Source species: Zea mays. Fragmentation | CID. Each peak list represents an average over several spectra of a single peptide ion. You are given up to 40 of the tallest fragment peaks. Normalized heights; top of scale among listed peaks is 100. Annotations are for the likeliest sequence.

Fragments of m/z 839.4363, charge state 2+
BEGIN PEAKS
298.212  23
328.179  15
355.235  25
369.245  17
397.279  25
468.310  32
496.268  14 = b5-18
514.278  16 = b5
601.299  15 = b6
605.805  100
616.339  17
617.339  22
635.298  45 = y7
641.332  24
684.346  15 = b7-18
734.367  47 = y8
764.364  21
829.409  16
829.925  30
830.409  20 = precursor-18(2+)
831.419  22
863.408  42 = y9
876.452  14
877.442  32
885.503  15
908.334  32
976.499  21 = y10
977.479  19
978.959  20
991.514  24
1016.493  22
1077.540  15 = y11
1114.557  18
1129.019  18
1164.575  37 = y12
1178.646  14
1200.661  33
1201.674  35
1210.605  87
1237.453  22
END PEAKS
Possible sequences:
- TLDLASTLEVGSGGTTR, probability 0.90
Order taken from the database: T1-A5, G11-R17